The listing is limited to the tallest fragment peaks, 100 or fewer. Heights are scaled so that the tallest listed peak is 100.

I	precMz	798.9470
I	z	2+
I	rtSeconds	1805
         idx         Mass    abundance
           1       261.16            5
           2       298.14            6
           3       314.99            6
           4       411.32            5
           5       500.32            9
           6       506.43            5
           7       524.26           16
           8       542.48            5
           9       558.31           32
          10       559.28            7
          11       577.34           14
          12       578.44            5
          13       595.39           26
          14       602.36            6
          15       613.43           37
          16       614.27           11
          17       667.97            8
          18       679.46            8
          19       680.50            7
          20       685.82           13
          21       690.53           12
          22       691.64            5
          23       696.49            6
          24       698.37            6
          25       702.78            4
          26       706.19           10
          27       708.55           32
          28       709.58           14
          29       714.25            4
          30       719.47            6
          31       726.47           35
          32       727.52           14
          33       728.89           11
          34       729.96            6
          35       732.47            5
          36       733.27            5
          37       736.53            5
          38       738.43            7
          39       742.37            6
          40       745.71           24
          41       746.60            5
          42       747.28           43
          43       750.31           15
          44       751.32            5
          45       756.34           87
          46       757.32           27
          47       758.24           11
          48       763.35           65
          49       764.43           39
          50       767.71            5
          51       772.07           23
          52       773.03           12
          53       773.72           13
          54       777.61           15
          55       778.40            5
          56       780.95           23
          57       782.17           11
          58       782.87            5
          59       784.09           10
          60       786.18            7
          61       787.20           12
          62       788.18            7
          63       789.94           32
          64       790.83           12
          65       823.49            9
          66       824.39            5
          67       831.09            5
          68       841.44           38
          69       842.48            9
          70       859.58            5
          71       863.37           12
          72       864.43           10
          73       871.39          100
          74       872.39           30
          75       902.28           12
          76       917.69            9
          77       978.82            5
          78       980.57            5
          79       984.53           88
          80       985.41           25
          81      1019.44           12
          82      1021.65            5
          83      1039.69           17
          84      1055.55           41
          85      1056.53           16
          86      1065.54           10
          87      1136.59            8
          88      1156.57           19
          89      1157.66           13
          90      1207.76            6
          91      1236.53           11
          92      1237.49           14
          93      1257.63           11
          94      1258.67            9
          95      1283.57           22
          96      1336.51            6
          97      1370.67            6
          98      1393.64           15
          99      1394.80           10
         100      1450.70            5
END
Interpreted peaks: y(6) at 558.31, y(8) at 756.34, y(9) at 871.39, y(10) at 984.53, y(11) at 1055.55, y(12) at 1156.57, y(13) at 1257.63, y(14) at 1370.67, y(14) 2+ at 685.82, y(15) 2+ at 742.37, b(5) at 542.48, b(6) at 613.43, b(7) at 726.47, b(8) at 841.44, b(10) at 1039.69, b(11) at 1136.59, b(12) at 1207.76, b(14) at 1393.64, b(15) at 1450.70, y(8)-H2O at 738.43, b(5)-H2O at 524.26, b(6)-H2O at 595.39, b(7)-H2O at 708.55, b(8)-H2O at 823.49, b(10)-H2O at 1021.65, precursor-H2O 2+ at 789.94, y(6) isotope at 559.28, b(6) isotope at 614.27, b(7)-H2O isotope at 709.58, b(7) isotope at 727.52, y(8) isotope at 757.32, b(8) isotope at 842.48, y(9) isotope at 872.39, y(10) isotope at 985.41, y(11) isotope at 1056.53, y(12) isotope at 1157.66, y(13) isotope at 1258.67, b(14) isotope at 1394.80
Match: LILTTAIN[Deamidated]PTPAGEGK, confident
Chemical formula: C71H121N17O24
Calculated mass: 1595.8770 Da
Mass error: +1.5 ppm
Taxon: Eubacterium limosum
Precursor neutral mass: 1595.879 Da

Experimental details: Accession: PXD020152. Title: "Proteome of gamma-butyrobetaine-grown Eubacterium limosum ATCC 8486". In terms of species, the sample is from Eubacterium limosum. Sample details: strain: ATCC 8486; genome: CP019962.1; material: cells; treatment: gamma-butyrobetaine as growth substrate; dose: 50 mM; medium: defined anaerobic low salt medium. Proteins were cut into peptides with trypsin. Instrument for these spectra: Orbitrap Fusion. Fragment masses are of low resolution, good to about 0.5 m/z.